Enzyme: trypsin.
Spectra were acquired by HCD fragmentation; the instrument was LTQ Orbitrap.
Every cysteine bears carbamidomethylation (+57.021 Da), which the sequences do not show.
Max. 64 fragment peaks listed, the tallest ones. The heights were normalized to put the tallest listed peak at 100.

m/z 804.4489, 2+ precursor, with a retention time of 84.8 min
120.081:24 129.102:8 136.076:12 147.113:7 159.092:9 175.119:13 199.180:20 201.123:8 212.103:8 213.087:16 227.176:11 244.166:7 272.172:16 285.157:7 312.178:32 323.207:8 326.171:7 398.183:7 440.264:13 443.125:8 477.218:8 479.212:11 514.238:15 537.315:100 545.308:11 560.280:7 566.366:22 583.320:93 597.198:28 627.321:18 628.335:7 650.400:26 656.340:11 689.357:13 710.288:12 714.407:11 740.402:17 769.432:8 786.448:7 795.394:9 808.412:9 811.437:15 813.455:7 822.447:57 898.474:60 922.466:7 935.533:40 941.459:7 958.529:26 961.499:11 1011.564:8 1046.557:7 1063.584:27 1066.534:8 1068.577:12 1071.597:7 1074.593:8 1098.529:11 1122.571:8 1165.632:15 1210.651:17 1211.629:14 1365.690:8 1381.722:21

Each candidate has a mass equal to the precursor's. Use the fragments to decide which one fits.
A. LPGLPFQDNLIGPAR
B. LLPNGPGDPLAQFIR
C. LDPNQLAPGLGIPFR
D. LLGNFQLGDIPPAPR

The answer is LLGNFQLGDIPPAPR, option D. How many b and y ions does each candidate match? 1 for A, 3 for B, 2 for C and 13 for D.

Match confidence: 99%
Assigned peaks: y5+ = 537.315 | y8+ = 822.447 | y9+ = 935.533 | y10+ = 1063.584 | y6+ = 650.400 | F immonium = 120.081 | y13+ = 1381.722 | a2+ = 199.180 | y11+ = 1210.651 | y2+ = 272.172 | y4+ = 440.264 | y1+ = 175.119 | b6-NH3+ = 656.340 | b2+ = 227.176 | b5+ = 545.308 | b7-NH3+ = 769.432 | int LGN = 285.157 | b7+ = 786.448 | int DIP = 326.171 | y10-NH3+ = 1046.557